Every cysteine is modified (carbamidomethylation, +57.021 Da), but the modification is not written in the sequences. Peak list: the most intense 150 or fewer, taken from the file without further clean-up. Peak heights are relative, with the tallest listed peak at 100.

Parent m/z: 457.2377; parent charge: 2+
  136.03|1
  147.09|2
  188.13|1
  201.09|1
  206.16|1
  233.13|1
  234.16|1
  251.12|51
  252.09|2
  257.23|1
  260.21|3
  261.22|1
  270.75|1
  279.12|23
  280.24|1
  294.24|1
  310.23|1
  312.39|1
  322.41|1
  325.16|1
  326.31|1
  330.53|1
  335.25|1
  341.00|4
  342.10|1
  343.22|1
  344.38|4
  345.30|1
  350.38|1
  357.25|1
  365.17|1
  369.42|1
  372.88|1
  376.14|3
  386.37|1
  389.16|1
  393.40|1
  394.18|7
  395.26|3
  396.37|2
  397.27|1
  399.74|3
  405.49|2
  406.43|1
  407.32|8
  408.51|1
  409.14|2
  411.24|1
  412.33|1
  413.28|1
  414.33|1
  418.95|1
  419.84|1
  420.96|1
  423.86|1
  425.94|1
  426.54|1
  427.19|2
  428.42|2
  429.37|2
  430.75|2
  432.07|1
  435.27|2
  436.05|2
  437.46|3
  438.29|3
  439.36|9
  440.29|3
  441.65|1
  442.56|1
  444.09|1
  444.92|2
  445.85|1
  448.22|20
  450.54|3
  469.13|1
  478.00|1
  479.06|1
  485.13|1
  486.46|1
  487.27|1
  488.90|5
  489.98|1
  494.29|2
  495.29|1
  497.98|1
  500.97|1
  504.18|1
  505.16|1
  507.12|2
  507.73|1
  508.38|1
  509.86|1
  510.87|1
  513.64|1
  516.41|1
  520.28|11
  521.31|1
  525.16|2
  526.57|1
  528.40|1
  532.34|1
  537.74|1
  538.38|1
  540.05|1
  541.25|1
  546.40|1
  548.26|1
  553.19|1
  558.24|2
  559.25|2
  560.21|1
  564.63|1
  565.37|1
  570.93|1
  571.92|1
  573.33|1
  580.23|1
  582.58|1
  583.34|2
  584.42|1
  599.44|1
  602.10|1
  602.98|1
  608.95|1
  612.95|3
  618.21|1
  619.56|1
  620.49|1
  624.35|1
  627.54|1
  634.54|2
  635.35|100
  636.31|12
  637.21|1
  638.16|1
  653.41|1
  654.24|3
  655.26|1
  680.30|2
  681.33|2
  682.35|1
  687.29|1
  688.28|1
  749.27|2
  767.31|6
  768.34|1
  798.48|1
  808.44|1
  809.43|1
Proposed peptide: DYDFLLK
Confidence: 98%
Competing matches: n/a
Elemental formula: C44H64N8O13; Calculated mass: 912.4593 Da; Error: +1.7 ppm; Intensity explained: 60%; Bonds covered: 5 of 6; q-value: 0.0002
Annotation: 147.09: y1, 251.12: a2, 260.21: y2, 279.12: b2, 376.14: b3-18, 394.18: b3, 399.74: y6^2+, 448.22: p-18^2+, 520.28: y4, 521.31: y4 13C, 635.35: y5, 636.31: y5 13C, 654.24: b5, 655.26: b5 13C, 749.27: b6-18, 767.31: b6, 768.34: b6 13C

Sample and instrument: The sample was sourced from Magallana gigas. Recorded for this sample: material: gill mitochondria; extract: phosphoprotein-enriched mitochondrial proteins. Digestion was done with trypsin. Fragment masses are of low resolution, good to about 0.5 m/z.